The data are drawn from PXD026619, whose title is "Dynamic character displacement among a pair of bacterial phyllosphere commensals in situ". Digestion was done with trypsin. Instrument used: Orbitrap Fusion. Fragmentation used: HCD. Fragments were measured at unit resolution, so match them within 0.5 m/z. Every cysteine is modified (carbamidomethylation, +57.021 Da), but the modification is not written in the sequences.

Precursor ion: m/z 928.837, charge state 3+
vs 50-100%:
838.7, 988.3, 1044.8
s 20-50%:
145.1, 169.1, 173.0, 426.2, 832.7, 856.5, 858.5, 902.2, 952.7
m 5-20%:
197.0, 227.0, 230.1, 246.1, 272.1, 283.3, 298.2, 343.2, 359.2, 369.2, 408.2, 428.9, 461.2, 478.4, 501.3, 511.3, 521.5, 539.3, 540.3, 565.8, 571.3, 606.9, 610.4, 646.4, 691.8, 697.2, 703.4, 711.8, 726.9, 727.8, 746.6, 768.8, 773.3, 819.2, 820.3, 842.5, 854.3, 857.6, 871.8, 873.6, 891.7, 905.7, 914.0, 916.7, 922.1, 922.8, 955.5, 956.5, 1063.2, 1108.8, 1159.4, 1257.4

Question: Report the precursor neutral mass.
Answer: Mass (neutral) 2783.489 Da, computed as (m/z − 1.00728) × 3.

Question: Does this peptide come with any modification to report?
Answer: No.

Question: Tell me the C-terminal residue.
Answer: Arginine, symbol R.

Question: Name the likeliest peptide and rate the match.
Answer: TAVPVTQIATSFDAGIAADVPGKLGTQR 0.99

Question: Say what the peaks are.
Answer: y4 461.2; y8 856.5; y8^2+ 428.9; y9 955.5; y9^2+ 478.4; y11^2+ 571.3; y12^2+ 606.9; y14^2+ 691.8; y15^2+ 727.8; y18^2+ 902.2; y19^2+ 952.7; y20^2+ 988.3; y21^2+ 1044.8; y22^2+ 1108.8; y23^2+ 1159.4; y23^3+ 773.3; y25^2+ 1257.4; y25^3+ 838.7; y26^3+ 871.8; b2 173.0; b3 272.1; b4 369.2; b7 697.2; a2 145.1; y8 iso1 857.6; y9 iso1 956.5

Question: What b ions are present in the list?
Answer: b2, b3, b4 and b7.

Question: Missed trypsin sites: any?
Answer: Missed cleavages: 1; C-terminal to K23.

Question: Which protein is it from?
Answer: Insulinase family protein (N4G62_16445, A0ABU5LUK2, Sphingomonas sanguinis), residues 526 to 553.